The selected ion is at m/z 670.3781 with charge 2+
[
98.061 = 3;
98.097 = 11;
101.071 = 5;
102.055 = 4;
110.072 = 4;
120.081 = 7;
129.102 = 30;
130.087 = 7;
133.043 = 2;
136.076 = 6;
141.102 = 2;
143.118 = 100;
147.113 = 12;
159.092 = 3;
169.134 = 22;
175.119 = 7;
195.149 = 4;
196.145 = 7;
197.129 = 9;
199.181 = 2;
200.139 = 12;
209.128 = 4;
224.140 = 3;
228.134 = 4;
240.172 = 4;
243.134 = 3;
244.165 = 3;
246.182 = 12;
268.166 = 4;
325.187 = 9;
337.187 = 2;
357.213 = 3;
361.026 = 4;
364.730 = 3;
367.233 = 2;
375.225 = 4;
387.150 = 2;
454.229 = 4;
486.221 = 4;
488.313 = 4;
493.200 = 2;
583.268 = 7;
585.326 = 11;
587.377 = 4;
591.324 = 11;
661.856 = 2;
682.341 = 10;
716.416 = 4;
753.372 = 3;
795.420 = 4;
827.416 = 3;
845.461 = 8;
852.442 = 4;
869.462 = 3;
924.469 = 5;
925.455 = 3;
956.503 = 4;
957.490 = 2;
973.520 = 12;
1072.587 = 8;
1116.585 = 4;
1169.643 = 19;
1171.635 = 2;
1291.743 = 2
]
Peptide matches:
1. (cam)-IPVQEEVIEVK | high
Formula: C60H102N14O20; Calculated mass: 1338.7395 Da; Matched intensity: 75%; Protein match: Titin (A0A480SN35); Taxon: Sus scrofa
Ions assigned: 143.118 is a1, 129.102 is y1-H2O, 169.134 is int(PV-CO), 1169.643 is y10, 973.520 is y8, 200.139 is int(VQ-CO), 246.182 is y2, 147.113 is y1, 585.326 is y10²⁺, 682.341 is int(PVQEEV), 325.187 is int(PVQ), 197.129 is int(PV), 845.461 is y7, 1072.587 is y9, 130.087 is y1-NH3, 583.268 is int(PVQEE), 101.071 is Imm-Q, 228.134 is int(VQ), 102.055 is Imm-E, 240.172 is a2, 268.166 is b2, 852.442 is b7, 956.503 is y8-NH3, 488.313 is y4, 716.416 is y6, 454.229 is int(PVQE), 587.377 is y5, 486.221 is int(VQEE), 375.225 is y3, 357.213 is y3-H2O, 753.372 is b6, 243.134 is int(IE), 367.233 is b3, 387.150 is int(QEE)

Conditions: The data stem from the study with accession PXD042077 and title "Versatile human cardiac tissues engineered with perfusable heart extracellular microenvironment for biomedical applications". The biological material was derived from Sus scrofa domesticus. Porcine hearts decellularized and processed to ECM hydrogel; bottom-up proteomics digestion; LC-MS/MS on Q Exactive HF. Sample conditions: material: decellularized heart extracellular matrix hydrogel. The digest was prepared with trypsin. MS/MS on Q Exactive HF, fragmentation by HCD.